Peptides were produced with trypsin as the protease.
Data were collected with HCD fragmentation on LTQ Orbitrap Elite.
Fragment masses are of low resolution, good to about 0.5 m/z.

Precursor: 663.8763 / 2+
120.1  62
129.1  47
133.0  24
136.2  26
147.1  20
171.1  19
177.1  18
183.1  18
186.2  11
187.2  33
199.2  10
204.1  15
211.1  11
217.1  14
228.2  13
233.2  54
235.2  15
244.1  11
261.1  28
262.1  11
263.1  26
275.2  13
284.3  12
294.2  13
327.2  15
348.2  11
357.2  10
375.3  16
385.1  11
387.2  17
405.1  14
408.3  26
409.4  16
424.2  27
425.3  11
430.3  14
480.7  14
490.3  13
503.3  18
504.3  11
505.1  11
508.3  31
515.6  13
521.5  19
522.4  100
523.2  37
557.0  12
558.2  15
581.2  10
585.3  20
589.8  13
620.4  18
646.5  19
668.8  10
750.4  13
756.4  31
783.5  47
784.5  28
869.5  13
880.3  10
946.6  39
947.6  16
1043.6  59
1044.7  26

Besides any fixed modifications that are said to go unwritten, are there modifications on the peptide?
None to report.

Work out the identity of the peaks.
F immonium 120.1; y1-H2O 129.1; Y immonium 136.2; y1 147.1; b2 171.1; b3 284.3; y2 294.2; y3 408.3; y4-H2O 503.3; y4 521.5; y8^2 522.4; y5 620.4; y6 783.5; y6 iso1 784.5; y7 946.6; y7 iso1 947.6; y8 1043.6; y8 iso1 1044.7

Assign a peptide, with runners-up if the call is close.
LGIPYYVLNFK
P(correct): 99%

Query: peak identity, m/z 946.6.
Ion: y7. m/z: 946.6. Corresponds to the last 7 residues (YYVLNFK), charge 1+.

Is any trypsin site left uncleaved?
None.